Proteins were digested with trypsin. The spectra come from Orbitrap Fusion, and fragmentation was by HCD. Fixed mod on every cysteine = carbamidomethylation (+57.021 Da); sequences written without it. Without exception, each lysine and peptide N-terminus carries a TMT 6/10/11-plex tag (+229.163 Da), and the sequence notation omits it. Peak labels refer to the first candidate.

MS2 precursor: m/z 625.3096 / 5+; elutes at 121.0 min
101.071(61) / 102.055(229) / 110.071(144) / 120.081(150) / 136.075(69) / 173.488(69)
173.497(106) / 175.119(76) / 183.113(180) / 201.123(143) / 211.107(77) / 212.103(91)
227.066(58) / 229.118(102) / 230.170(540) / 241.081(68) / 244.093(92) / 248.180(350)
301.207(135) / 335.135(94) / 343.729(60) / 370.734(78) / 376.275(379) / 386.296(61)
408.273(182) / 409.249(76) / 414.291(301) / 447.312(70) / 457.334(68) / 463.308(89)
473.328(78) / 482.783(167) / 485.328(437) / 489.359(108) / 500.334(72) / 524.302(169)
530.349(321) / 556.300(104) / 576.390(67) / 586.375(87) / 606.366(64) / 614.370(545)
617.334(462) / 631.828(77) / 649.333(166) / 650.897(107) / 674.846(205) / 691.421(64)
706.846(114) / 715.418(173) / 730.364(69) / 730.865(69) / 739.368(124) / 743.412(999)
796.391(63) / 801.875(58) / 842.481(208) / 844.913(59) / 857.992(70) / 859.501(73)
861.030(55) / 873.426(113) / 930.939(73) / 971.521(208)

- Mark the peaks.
  101.071 is immonium Q; 102.055 is immonium E; 120.081 is immonium F; 201.123 is EV-CO internal; 211.107 is EV-H2O internal; 212.103 is PN internal; 229.118 is EV internal; 230.170 is intact tag; 244.093 is QD internal; 301.207 is b1; 343.729 is y4²⁺; 376.275 is y1; 386.296 is a2; 409.249 is y5²⁺; 414.291 is b2; 457.334 is a3; 482.783 is y6²⁺; 485.328 is b3; 524.302 is y7-CH4SO²⁺; 530.349 is y3; 556.300 is y7²⁺; 586.375 is a4; 614.370 is b4; 617.334 is y9-CH4SO²⁺; 649.333 is y9²⁺; 674.846 is y10-CH4SO²⁺; 706.846 is y10²⁺; 715.418 is a5; 743.412 is b5; 842.481 is b6; 971.521 is b7

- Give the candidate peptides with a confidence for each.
  ALAEEVEVQDGPNEDGEM[Oxidation]FMRPGK (strong, 90%) or ALAEEVEVQDGPNEDGEMFM[Oxidation]RPGK (very weak, 5%)

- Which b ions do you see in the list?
  b1, b2, b3, b4, b5, b6 and b7.

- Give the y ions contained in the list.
  y1, y3, y4, y5, y6, y7, y9 and y10.

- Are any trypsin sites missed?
  Zero.

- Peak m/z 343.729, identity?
  Peak at m/z 343.729, assigned y4²⁺: the last 4 residues (RPGK), charge 2+.